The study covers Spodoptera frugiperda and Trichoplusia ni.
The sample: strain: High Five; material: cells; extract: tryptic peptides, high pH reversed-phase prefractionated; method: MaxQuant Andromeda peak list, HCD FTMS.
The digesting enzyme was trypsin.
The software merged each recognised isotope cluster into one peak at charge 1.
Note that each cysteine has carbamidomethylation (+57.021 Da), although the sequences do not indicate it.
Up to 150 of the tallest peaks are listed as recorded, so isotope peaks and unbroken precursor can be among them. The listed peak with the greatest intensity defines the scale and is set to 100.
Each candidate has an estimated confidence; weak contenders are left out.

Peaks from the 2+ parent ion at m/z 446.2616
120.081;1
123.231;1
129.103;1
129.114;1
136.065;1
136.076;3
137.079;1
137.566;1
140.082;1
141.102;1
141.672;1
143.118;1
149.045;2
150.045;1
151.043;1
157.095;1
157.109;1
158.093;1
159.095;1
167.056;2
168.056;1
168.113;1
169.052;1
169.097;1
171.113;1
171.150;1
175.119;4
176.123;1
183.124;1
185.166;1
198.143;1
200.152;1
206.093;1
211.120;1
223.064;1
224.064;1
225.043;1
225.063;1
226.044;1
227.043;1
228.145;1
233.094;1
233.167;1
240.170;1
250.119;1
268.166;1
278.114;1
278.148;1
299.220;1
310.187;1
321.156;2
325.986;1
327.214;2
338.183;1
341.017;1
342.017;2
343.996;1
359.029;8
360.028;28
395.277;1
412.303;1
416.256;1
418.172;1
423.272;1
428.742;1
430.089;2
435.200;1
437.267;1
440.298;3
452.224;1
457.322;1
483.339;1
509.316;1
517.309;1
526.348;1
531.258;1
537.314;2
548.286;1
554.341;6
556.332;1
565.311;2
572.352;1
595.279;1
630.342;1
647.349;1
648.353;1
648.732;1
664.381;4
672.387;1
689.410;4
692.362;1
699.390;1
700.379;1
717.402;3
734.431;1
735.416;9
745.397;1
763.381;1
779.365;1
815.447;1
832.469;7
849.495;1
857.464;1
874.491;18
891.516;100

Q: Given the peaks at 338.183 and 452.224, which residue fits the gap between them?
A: Observed difference: 114.041. Matching residue: asparagine (N). Residue mass: 114.043.

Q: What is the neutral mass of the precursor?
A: Taking the proton mass 1.00728 off the m/z and then multiplying by 2 gives 890.509 Da.

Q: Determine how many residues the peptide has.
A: 7 amino acid residues.

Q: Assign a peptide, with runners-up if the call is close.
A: RAVINYR
Match probability: 99%

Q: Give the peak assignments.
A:
a1 129.11
Imm-Y 136.08
Imm-Y+i 137.08
y1-18 157.11
y1-17 158.09
y1-17+i 159.10
y1 175.12
y1+i 176.12
a2 200.15
b2-17 211.12
b2 228.15
a3 299.22
b3-17 310.19
y2-17 321.16
b3 327.21
y2 338.18
a4 412.30
b4-17 423.27
y3-17 435.20
b4 440.30
y3 452.22
a5 526.35
b5-17 537.31
y4-17 548.29
b5 554.34
y4 565.31
y5-17 647.35
y5 664.38
a6 689.41
b6-18 699.39
b6-17 700.38
b6 717.40
y6 735.42
precursor 891.52

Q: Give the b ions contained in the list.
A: b2, b3, b4, b5 and b6.